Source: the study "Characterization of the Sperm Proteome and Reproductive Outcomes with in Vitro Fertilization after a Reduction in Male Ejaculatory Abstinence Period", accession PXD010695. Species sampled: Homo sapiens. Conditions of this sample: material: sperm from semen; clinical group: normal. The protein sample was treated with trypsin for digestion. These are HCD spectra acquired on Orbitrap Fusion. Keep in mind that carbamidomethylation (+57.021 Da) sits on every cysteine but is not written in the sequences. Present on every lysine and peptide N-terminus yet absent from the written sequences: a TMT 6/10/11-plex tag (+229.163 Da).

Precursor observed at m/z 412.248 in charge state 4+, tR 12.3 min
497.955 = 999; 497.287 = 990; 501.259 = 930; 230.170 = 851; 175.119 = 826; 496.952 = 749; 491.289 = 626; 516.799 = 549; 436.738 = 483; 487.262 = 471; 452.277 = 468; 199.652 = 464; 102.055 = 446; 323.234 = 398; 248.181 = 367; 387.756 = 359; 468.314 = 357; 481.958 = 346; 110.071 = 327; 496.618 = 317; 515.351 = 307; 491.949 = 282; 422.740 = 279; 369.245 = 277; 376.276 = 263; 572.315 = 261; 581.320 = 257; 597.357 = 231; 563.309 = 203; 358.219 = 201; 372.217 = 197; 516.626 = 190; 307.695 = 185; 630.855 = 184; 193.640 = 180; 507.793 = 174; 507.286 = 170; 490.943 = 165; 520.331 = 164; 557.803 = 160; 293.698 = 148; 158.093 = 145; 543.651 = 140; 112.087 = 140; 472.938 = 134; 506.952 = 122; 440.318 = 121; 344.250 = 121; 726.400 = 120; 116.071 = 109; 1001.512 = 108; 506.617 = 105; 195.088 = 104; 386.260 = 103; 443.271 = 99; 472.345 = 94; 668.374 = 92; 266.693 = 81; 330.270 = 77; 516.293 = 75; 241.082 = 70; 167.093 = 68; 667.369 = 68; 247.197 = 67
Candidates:
1) RVEEEEIKR, very high, 99%
Mods: only the fixed ones
Calculated monoisotopic mass: 1644.9565 Da
Intensity explained: 50%
Bonds covered: 8 of 8
Protein match: Dynein regulatory complex protein 1 (DRC1, Q96MC2)
Protein positions: 109-117
Taxon: Homo sapiens
Neutral mass: 1644.963 Da
Residues whose order the peaks leave open: none
Ion assignments: 102.055 -> imm(E) | 112.087 -> imm(R-NH3) | 158.093 -> y1-NH3 | 175.119 -> y1 | 193.640 -> b1^2+ | 230.170 -> whole tag | 266.693 -> y2^2+ | 307.695 -> b3^2+ | 323.234 -> y3^2+ | 372.217 -> b4^2+ | 387.756 -> y4^2+ | 436.738 -> b5^2+ | 443.271 -> y5-H2O^2+ | 452.277 -> y5^2+ | 468.314 -> b2-NH3 | 491.289 -> b8^3+ | 501.259 -> b6^2+ | 507.793 -> y6-H2O^2+ | 515.351 -> y2-NH3 | 516.799 -> y6^2+ | 557.803 -> b7^2+ | 572.315 -> y7-H2O^2+ | 581.320 -> y7^2+ | 597.357 -> b3-NH3 | 630.855 -> y8^2+ | 726.400 -> b4-NH3 | 1001.512 -> b6